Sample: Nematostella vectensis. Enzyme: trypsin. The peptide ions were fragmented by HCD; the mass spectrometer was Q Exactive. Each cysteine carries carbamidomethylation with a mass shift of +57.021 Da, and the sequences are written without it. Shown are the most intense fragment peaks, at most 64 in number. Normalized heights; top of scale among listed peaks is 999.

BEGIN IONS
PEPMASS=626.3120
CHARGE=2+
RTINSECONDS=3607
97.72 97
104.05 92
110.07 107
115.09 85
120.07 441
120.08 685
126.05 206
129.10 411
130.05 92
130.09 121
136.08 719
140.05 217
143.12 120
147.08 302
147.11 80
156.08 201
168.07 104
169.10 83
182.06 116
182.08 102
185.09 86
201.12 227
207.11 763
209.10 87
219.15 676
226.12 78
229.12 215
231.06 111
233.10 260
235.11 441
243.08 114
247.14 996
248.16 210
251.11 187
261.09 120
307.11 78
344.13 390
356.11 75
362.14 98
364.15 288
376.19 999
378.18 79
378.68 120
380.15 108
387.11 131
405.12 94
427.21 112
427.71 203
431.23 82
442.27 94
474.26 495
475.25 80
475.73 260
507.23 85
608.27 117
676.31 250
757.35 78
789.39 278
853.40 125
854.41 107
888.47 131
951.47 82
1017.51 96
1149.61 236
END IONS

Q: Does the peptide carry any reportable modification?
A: No modifications to list.

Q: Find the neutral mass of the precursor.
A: In daltons, 1250.609, from (m/z − 1.00728) × 2.

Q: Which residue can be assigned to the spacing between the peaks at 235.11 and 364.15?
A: Peak-to-peak difference 129.04; matches glutamate (E), residue mass 129.04.

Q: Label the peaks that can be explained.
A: 147.11 = y1, 248.16 = y2, 474.26 = y4, 676.31 = y6, 789.39 = y7, 888.47 = y8, 1017.51 = y9, 235.11 = b2, 364.15 = b3, 129.10 = y1-H2O, 130.09 = y1-NH3, 207.11 = a2, 136.08 = immonium Y

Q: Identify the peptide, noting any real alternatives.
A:
1. AYEVLSDPETK (very strong)